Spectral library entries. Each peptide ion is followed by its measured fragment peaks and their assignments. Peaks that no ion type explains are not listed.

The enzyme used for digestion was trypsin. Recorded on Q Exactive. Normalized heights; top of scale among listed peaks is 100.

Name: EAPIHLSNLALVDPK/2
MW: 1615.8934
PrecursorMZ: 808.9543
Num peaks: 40
129.103 12 y1-H2O
130.087 1 y1-NH3
147.113 8 y1
173.093 2 a2
201.087 4 b2
226.156 9 y2-H2O
244.167 100 y2
251.151 5 internal IH
280.131 2 b3-H2O
298.142 7 b3
348.204 4 internal PIH
359.195 9 y3
386.208 1 internal SNLA
458.261 4 y4
520.291 3 a5
530.277 4 b5-H2O
548.286 9 b5
571.351 2 y5
603.850 20 y11++
642.390 2 y6
643.362 1 b6-H2O
661.370 10 b6
699.913 2 y13-H2O++
708.917 23 y13++
744.438 4 y14++
799.958 17 parent-H2O++
862.444 2 b8
869.517 2 y8
956.544 15 y9
975.533 2 b9
1028.562 4 b10-H2O
1029.548 2 b10-NH3
1046.565 8 b10
1069.628 12 y10
1159.654 5 b11
1206.689 10 y11
1240.716 2 b12-H2O
1258.719 5 b12
1355.731 10 b13-H2O
1373.753 18 b13
Estimated probability: 0.99

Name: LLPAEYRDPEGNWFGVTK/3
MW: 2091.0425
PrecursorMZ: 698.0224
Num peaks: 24
147.113 18 y1
159.093 23 immonium W
169.098 26 internal PA
199.182 82 a2
227.177 26 b2
230.151 6 y2-H2O
248.162 34 y2
298.142 10 internal PAE
404.253 20 y4
551.324 17 y5
567.791 3 y10++
622.636 96 y16+++
732.336 21 internal PAEYRD
737.407 10 y6
784.887 26 y13++
840.396 6 y14-H2O++
840.899 8 y14-NH3++
849.406 54 y14++
876.417 4 y15-NH3++
884.925 69 y15++
908.465 13 y8
924.945 10 y16-NH3++
933.450 100 y16++
1134.564 20 y10
Estimated probability: 0.99

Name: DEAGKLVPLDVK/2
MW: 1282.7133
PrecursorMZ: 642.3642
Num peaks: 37
129.103 81 y1-H2O
130.087 21 y1-NH3
147.114 60 y1
186.125 29 internal GK
217.083 21 a2
228.172 9 y2-H2O
245.078 54 b2
246.182 100 y2
257.162 13 internal AGK
316.115 14 b3
326.172 22 internal PLD
361.210 15 y3
370.247 4 internal AGKL
373.137 11 b4
398.278 7 internal GKLV
425.241 13 internal VPLD
456.301 6 y8++
474.298 3 y4
484.814 9 y9++
501.233 11 b5
520.332 32 y10++
553.338 5 y5-H2O
571.348 97 y5
584.855 11 y11++
596.306 13 b6-H2O
614.317 32 b6
633.368 5 parent-H2O++
633.858 8 parent-NH3++
670.417 34 y6
685.392 10 a7
713.386 59 b7
783.502 45 y7
911.594 8 y8
923.518 6 b9
968.619 20 y9
1038.552 41 b10
1137.630 9 b11
Estimated probability: 0.99

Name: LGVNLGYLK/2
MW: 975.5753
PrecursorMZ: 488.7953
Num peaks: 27
72.082 44 immonium V
84.082 5 immonium K-NH3
86.097 100 immonium L/I
87.056 2 immonium N
129.103 10 y1-H2O
130.087 4 y1-NH3
136.076 8 immonium Y
143.119 6 a2
147.113 10 y1
157.098 2 internal GV
171.113 13 b2
214.120 2 internal VN
228.136 4 internal NL
242.188 1 a3
260.198 5 y2
270.182 2 b3
271.142 3 internal GVN
285.157 4 internal NLG
334.177 2 internal LGY
423.260 2 y3
448.220 3 internal NLGY
480.283 13 y4
593.367 8 y5
690.385 3 y6-NH3
707.411 20 y6
806.479 6 y7
863.502 23 y8
Estimated probability: 0.98